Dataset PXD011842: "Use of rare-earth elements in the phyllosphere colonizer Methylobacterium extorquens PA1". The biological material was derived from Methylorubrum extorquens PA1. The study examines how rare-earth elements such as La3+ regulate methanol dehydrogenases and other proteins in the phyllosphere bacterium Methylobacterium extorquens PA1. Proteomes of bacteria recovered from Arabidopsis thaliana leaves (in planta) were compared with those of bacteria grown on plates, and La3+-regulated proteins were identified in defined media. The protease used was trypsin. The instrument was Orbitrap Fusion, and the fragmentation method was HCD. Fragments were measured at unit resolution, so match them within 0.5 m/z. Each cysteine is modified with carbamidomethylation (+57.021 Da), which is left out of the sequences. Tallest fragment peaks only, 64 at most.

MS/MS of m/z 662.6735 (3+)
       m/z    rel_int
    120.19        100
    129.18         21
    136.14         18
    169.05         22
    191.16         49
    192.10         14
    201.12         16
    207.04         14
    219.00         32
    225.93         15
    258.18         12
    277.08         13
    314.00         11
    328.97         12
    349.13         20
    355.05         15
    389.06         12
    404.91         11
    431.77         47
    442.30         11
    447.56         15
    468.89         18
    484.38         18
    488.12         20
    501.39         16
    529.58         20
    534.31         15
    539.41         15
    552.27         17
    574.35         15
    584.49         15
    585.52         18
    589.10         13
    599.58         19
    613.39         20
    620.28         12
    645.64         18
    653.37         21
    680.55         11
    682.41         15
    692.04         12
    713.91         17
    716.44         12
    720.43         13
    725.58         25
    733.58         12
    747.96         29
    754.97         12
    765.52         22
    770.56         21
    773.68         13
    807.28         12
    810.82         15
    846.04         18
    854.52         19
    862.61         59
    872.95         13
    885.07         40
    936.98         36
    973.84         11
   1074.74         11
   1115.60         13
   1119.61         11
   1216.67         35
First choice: FAFEKFPGAEPTLTTAMK
How sure: 0.99
Molecular formula: C93H140N20O26S
Theoretical neutral mass: 1984.9968 Da
Error: +0.9 ppm
Cleavages seen: 8 of 17
Neutral mass: 1984.999 Da
Order not fixed by the main ion series: F1-A2, F3-K5, G8-E10, T12-T14, A16-K18
Peaks accounted for: imm. F at 120.19 | y8 at 862.61 | a2 at 191.16 | y8^2 at 431.77 | y12 at 1216.67 | b2 at 219.00 | y7 at 765.52 | y1-18 at 129.18 | b6 at 770.56 | y3 at 349.13 | b16-18^2 at 846.04 | b2-18 at 201.12 | y13^2 at 682.41 | y4^2 at 225.93 | y5-17 at 534.31 | y11 at 1119.61